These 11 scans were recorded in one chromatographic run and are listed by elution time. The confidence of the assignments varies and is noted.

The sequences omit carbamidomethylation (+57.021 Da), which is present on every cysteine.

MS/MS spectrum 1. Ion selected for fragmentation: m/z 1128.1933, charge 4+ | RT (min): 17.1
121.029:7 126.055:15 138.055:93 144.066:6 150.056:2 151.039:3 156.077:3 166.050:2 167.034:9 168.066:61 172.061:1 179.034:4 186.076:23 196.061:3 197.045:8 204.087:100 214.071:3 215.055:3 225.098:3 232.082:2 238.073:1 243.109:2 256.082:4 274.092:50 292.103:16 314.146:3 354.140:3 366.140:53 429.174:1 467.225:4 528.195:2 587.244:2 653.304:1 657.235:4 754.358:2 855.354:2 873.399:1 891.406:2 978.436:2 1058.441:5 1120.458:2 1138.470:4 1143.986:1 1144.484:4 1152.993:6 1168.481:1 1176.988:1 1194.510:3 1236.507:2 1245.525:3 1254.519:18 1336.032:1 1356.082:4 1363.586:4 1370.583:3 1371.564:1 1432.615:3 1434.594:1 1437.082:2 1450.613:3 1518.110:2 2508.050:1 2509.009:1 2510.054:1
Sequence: SHEIWTHSCPQSPGN(HexNAc4Hex5NeuAc2)GTDASH, 0.90
Protein's organism: Homo sapiens
Neutral mass: 4508.744 Da
Peak assignments: 138.055 (ox HexNAc fragment); 144.066 (ox HexNAc fragment); 156.077 (y1); 168.066 (ox HexNAc-2H2O); 186.076 (ox HexNAc-H2O); 204.087 (ox HexNAc); 225.098 (b2); 243.109 (y2); 274.092 (ox NeuAc-H2O); 292.103 (ox NeuAc); 314.146 (y3); 354.140 (b3); 366.140 (ox HexHexNAc); 429.174 (y4); 467.225 (b4); 528.195 (ox Hex2HexNAc); 587.244 (y6); 653.304 (b5); 657.235 (ox HexHexNAcNeuAc); 754.358 (b6); 855.354 (y9); 873.399 (b7-18); 891.406 (b7); 978.436 (b8); 1120.458 (b9-18); 1138.470 (b9); 1152.993 (Y0^2); 1254.519 (Y1^2); 1356.082 (Y2^2); 1363.586 (b11); 1432.615 (b12-18); 1437.082 (Y3^2); 1450.613 (b12); 1518.110 (Y4^2); 2508.050 (Y1)

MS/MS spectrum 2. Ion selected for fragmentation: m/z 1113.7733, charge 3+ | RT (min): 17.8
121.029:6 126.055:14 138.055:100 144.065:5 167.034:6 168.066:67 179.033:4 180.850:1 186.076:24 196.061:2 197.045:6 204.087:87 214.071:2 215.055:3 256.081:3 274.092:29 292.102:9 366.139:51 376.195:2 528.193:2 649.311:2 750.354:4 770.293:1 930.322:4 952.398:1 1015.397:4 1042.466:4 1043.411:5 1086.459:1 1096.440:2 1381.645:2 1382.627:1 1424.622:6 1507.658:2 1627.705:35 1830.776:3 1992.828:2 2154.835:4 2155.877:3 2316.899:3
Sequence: MDGASN(HexNAc4Hex5NeuAc1)VTCINSR picked at isotope +1, 0.90
Protein's organism: Homo sapiens
Neutral mass: 3338.298 Da (M+1 peak)
Peak assignments: 138.055 (ox HexNAc fragment); 144.065 (ox HexNAc fragment); 168.066 (ox HexNAc-2H2O); 186.076 (ox HexNAc-H2O); 204.087 (ox HexNAc); 274.092 (ox NeuAc-H2O); 292.102 (ox NeuAc); 366.139 (ox HexHexNAc); 376.195 (y3); 528.193 (ox Hex2HexNAc); 649.311 (y5); 750.354 (y6); 1424.622 (Y0); 1627.705 (Y1); 1830.776 (Y2); 1992.828 (Y3); 2316.899 (Y5)

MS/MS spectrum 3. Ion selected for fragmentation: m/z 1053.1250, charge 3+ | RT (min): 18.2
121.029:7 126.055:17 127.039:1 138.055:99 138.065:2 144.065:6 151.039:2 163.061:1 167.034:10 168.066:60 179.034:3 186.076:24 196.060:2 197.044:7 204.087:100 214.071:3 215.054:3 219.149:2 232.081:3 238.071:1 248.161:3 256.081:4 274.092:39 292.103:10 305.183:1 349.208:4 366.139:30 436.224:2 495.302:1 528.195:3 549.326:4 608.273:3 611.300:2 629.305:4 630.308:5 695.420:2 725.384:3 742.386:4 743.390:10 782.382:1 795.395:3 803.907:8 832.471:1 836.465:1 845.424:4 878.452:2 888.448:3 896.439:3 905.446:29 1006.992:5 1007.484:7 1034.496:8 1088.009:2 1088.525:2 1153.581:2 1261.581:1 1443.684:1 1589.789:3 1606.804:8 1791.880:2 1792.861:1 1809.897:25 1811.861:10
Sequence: FVEGSHN(HexNAc3Hex4NeuAc1)STVSLTTK picked at isotope +2, 0.90
Protein's organism: Homo sapiens
Neutral mass: 3156.353 Da (M+2 peak)
Peak assignments: 138.055 (ox HexNAc fragment); 144.065 (ox HexNAc fragment); 168.066 (ox HexNAc-2H2O); 186.076 (ox HexNAc-H2O); 204.087 (ox HexNAc); 219.149 (a2); 248.161 (y2); 274.092 (ox NeuAc-H2O); 292.103 (ox NeuAc); 349.208 (y3); 366.139 (ox HexHexNAc); 528.195 (ox Hex2HexNAc); 549.326 (y5); 803.907 (Y0^2); 836.465 (y8); 905.446 (Y1^2); 1006.992 (Y2^2); 1088.009 (Y3^2); 1443.684 (b14-17); 1606.804 (Y0); 1809.897 (Y1)

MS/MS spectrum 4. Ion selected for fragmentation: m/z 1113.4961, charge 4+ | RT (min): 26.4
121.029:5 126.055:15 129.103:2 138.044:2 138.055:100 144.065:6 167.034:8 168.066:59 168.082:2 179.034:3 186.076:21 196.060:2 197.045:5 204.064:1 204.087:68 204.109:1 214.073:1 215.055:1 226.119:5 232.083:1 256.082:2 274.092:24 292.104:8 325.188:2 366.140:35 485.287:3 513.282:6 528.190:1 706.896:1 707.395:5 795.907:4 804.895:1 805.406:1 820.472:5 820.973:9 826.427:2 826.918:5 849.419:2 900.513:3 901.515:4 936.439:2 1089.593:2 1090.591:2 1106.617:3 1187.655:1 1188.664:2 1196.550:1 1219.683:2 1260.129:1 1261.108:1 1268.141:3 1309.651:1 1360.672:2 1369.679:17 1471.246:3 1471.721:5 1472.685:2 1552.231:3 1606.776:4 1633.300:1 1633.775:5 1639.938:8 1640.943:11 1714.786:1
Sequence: VYIHPFHLVIHN(HexNAc4Hex5NeuAc1)ESTCEQLAK picked at isotope +2, 0.90
Protein's organism: Homo sapiens
Neutral mass: 4449.955 Da (M+2 peak)
Peak assignments: 129.103 (y1-18); 138.055 (ox HexNAc fragment); 144.065 (ox HexNAc fragment); 168.066 (ox HexNAc-2H2O); 186.076 (ox HexNAc-H2O); 204.087 (ox HexNAc); 274.092 (ox NeuAc-H2O); 292.104 (ox NeuAc); 366.140 (ox HexHexNAc); 485.287 (a4); 513.282 (b4); 528.190 (ox Hex2HexNAc); 849.419 (y7); 936.439 (y8); 1106.617 (b9); 1219.683 (b10); 1268.141 (Y0^2); 1369.679 (Y1^2); 1471.246 (Y2^2); 1552.231 (Y3^2); 1633.300 (Y4^2)

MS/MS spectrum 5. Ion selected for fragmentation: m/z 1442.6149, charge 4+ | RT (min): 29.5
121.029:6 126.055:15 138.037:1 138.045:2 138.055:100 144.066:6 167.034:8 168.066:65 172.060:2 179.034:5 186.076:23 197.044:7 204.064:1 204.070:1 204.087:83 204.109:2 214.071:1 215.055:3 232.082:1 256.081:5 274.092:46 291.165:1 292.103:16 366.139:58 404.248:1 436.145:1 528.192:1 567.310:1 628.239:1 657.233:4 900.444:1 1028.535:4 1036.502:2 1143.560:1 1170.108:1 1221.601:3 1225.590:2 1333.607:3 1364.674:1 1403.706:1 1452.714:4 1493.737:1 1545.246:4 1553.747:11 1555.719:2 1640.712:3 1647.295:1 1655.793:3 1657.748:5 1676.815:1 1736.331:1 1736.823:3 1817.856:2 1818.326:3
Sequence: ELHHLQEQNVSNAFLDKGEFYIGSK carrying about 2864 Da of N-glycan of unsettled composition, 0.90
Neutral mass: 5766.430 Da
Peak assignments: 138.055 (ox HexNAc fragment); 144.066 (ox HexNAc fragment); 168.066 (ox HexNAc-2H2O); 186.076 (ox HexNAc-H2O); 204.087 (ox HexNAc); 291.165 (y3); 366.139 (ox HexHexNAc); 404.248 (y4); 528.192 (ox Hex2HexNAc); 567.310 (y5); 900.444 (y8); 1028.535 (y9); 1143.560 (y10); 1403.706 (y12); 1553.747 (Y1^2); 1736.331 (Y3^2); 1736.823 (Y3^2 isotope)

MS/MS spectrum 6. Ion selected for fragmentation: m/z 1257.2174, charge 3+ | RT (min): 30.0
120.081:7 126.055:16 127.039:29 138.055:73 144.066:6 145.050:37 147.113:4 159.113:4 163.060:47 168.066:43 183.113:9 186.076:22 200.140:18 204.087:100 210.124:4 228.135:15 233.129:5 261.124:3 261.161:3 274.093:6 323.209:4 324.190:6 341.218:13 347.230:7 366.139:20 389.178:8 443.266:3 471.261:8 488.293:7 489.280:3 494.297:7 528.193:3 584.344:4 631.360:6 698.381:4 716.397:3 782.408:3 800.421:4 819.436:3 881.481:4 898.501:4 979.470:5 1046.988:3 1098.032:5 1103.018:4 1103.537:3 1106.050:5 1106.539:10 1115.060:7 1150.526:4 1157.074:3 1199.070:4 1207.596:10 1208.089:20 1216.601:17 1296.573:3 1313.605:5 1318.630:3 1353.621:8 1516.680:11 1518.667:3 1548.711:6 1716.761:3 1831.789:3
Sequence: QVLFLDTVYGN(HexNAc2Hex7)CSTHFTVK, 0.90
Protein's organism: Homo sapiens
Neutral mass: 3768.630 Da
Peak assignments: 120.081 (immonium F); 138.055 (ox HexNAc fragment); 144.066 (ox HexNAc fragment); 147.113 (y1); 168.066 (ox HexNAc-2H2O); 186.076 (ox HexNAc-H2O); 200.140 (a2); 204.087 (ox HexNAc); 210.124 (b2-18); 228.135 (b2); 261.161 (LF internal); 323.209 (b3-18); 324.190 (b3-17); 341.218 (b3); 347.230 (y3); 366.139 (ox HexHexNAc); 471.261 (b4-17); 488.293 (b4); 494.297 (y4); 528.193 (ox Hex2HexNAc); 584.344 (b5-17); 631.360 (y5); 698.381 (b6-18); 716.397 (b6); 800.421 (b7-17); 819.436 (y7); 898.501 (b8-18); 979.470 (y8); 1115.060 (Y0^2); 1150.526 (y10); 1216.601 (Y1^2); 1296.573 (y11-17); 1313.605 (y11)

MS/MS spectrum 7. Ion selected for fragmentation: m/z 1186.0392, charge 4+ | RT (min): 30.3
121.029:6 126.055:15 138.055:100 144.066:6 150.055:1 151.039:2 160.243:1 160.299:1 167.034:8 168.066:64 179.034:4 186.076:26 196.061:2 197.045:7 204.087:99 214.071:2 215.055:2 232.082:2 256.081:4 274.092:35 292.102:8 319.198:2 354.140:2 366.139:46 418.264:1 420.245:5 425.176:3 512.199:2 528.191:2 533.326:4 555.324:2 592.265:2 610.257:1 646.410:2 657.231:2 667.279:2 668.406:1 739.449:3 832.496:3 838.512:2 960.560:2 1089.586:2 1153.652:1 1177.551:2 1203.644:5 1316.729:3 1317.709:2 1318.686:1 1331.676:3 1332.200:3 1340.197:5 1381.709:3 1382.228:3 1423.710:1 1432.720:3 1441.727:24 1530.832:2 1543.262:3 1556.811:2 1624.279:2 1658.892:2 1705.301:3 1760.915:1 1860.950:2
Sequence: MVSHHN(HexNAc4Hex5Fuc1NeuAc1)LTTGATLINEQWLLTTAK picked at isotope +2, 0.90
Neutral mass: 4740.128 Da (M+2 peak)
Peak assignments: 138.055 (ox HexNAc fragment); 144.066 (ox HexNAc fragment); 168.066 (ox HexNAc-2H2O); 186.076 (ox HexNAc-H2O); 204.087 (ox HexNAc); 274.092 (ox NeuAc-H2O); 292.102 (ox NeuAc); 319.198 (y3); 366.139 (ox HexHexNAc); 420.245 (y4); 512.199 (ox HexHexNAcFuc); 528.191 (ox Hex2HexNAc); 533.326 (y5); 592.265 (b5); 646.410 (y6); 657.231 (ox HexHexNAcNeuAc); 832.496 (y7); 960.560 (y8); 1089.586 (y9); 1203.644 (y10); 1316.729 (y11); 1340.197 (Y0^2); 1441.727 (Y1^2); 1530.832 (y13); 1543.262 (Y2^2); 1624.279 (Y3^2); 1658.892 (y15); 1705.301 (Y4^2)

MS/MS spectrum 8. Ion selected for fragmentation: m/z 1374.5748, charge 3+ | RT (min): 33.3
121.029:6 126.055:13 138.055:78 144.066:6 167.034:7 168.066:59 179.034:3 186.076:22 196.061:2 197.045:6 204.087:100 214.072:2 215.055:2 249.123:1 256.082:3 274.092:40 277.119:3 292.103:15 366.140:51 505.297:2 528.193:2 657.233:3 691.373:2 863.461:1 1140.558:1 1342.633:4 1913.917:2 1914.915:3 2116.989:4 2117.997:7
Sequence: FEVDSPVYNATWSASLK plus an N-glycan near 2206 Da; its composition is open, taking the precursor as the M+2 isotope peak, 0.90
Neutral mass: 4120.703 Da
Peak assignments: 138.055 (ox HexNAc fragment); 144.066 (ox HexNAc fragment); 168.066 (ox HexNAc-2H2O); 186.076 (ox HexNAc-H2O); 204.087 (ox HexNAc); 249.123 (a2); 274.092 (ox NeuAc-H2O); 277.119 (b2); 292.103 (ox NeuAc); 366.140 (ox HexHexNAc); 505.297 (y5); 528.193 (ox Hex2HexNAc); 657.233 (ox HexHexNAcNeuAc); 691.373 (y6); 863.461 (y8); 1140.558 (y10); 1913.917 (Y0); 1914.915 (Y0 isotope); 2116.989 (Y1); 2117.997 (Y1 isotope)

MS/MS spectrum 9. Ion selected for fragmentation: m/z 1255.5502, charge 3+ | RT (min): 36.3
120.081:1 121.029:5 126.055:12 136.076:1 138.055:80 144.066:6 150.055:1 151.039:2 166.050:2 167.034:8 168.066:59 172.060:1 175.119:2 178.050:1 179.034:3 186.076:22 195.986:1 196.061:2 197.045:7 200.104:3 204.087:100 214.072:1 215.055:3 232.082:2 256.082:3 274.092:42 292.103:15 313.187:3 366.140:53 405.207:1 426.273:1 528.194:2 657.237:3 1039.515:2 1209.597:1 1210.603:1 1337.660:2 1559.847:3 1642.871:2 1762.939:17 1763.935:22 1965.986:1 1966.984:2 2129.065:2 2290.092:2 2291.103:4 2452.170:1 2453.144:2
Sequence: AQLLQGLGFN(HexNAc4Hex5NeuAc2)LTER, 0.90
Protein's organism: Homo sapiens
Neutral mass: 3763.629 Da
Peak assignments: 120.081 (immonium F); 138.055 (ox HexNAc fragment); 144.066 (ox HexNAc fragment); 168.066 (ox HexNAc-2H2O); 175.119 (y1); 186.076 (ox HexNAc-H2O); 200.104 (b2); 204.087 (ox HexNAc); 274.092 (ox NeuAc-H2O); 292.103 (ox NeuAc); 313.187 (b3); 366.140 (ox HexHexNAc); 405.207 (y3); 426.273 (b4); 528.194 (ox Hex2HexNAc); 657.237 (ox HexHexNAcNeuAc); 1559.847 (Y0); 1762.939 (Y1); 1763.935 (Y1 isotope); 2290.092 (Y4); 2291.103 (Y4 isotope); 2452.170 (Y5)

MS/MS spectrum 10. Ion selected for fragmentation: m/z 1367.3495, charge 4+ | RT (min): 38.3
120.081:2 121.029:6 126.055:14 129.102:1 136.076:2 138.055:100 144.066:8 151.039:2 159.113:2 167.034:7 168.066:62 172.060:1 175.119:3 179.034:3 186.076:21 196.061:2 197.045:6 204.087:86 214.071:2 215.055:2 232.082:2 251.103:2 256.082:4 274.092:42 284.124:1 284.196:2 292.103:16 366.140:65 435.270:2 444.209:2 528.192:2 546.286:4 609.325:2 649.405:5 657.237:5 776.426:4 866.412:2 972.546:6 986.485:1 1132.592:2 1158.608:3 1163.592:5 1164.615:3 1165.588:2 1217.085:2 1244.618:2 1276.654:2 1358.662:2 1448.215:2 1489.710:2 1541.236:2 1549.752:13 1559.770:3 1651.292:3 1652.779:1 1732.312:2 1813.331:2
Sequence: none found
Neutral mass: 5465.369 Da

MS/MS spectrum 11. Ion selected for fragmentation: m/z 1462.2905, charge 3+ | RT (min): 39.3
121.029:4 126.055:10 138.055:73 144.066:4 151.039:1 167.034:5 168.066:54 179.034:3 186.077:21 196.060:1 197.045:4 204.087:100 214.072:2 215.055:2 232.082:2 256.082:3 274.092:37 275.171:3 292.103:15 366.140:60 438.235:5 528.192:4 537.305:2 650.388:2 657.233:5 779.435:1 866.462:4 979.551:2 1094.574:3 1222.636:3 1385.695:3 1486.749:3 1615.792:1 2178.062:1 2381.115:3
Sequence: SLTFN(HexNAc4Hex5NeuAc2)ETYQDISELVYGAK picked at isotope +2, 0.90
Protein's organism: Homo sapiens
Neutral mass: 4383.850 Da (M+2 peak)
Peak assignments: 138.055 (ox HexNAc fragment); 144.066 (ox HexNAc fragment); 168.066 (ox HexNAc-2H2O); 186.077 (ox HexNAc-H2O); 204.087 (ox HexNAc); 274.092 (ox NeuAc-H2O); 275.171 (y3); 292.103 (ox NeuAc); 366.140 (ox HexHexNAc); 438.235 (y4); 528.192 (ox Hex2HexNAc); 537.305 (y5); 650.388 (y6); 657.233 (ox HexHexNAcNeuAc); 779.435 (y7); 866.462 (y8); 979.551 (y9); 1094.574 (y10); 1222.636 (y11); 1385.695 (y12); 1486.749 (y13); 1615.792 (y14); 2178.062 (Y0); 2381.115 (Y1)

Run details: Species sampled: Homo sapiens. Conditions of this sample: material: serum; clinical group: HLA-conferred type 1 diabetes risk. The proteins had been digested by trypsin. The measurements used Q Exactive HF as the mass spectrometer and HCD for fragmentation.